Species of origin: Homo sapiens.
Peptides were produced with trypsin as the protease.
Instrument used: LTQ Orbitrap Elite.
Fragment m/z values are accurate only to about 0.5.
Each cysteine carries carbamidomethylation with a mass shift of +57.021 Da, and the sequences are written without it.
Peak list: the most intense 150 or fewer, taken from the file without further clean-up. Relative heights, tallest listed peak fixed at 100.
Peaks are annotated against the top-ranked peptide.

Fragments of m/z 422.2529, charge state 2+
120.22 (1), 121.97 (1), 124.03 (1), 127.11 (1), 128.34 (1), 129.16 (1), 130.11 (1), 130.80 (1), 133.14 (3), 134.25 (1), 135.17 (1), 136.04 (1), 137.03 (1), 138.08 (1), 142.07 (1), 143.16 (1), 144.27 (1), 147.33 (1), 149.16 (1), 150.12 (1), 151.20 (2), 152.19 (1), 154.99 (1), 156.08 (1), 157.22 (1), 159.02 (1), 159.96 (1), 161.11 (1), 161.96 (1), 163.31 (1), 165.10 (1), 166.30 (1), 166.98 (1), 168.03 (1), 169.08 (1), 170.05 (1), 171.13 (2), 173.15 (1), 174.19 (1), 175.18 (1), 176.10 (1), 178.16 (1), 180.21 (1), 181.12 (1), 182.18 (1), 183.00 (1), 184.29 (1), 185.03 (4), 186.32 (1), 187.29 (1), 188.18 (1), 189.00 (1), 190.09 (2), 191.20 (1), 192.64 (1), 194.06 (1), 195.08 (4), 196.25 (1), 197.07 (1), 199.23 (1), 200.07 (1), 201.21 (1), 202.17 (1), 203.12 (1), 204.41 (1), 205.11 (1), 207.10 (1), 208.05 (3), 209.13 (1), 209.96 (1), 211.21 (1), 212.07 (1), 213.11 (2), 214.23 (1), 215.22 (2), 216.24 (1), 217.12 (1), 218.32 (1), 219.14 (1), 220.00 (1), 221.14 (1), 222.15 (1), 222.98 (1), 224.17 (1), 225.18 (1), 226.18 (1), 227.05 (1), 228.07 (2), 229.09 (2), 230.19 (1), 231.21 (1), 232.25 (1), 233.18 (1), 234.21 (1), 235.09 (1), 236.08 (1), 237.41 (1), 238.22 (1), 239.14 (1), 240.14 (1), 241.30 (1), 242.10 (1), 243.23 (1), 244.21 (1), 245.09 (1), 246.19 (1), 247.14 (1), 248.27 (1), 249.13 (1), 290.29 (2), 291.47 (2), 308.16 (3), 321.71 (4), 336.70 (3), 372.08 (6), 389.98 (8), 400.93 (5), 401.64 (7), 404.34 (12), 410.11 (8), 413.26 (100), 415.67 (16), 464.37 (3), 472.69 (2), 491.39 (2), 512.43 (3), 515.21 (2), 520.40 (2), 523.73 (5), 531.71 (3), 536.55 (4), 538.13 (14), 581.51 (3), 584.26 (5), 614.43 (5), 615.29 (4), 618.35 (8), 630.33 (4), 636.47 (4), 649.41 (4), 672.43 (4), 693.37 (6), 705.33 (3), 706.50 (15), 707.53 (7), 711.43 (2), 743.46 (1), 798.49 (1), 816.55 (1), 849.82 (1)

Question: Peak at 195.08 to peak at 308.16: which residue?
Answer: The spacing of 113.08 matches leucine or isoleucine (L/I), whose residue mass is 113.08.

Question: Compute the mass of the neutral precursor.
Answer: With 1.00728 as the proton mass, (m/z − 1.00728) × 2 = 842.491 Da.

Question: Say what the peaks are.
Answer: [(208.05, "y2 +GK(+4)"), (536.55, "y5 +QSL"), (649.41, "y6 +L"), (706.50, "y7 +G"), (195.08, "b2 +HG"), (308.16, "b3 +L"), (636.47, "b6 +QSL"), (693.37, "b7 +G"), (133.14, "y1-H2O"), (290.29, "b3-H2O"), (618.35, "b6-H2O"), (413.26, "p-H2O++"), (707.53, "y7 isotope")]

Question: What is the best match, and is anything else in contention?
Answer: HGLQSLGK(+4) [0.99]

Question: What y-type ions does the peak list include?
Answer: y2, y5, y6 and y7.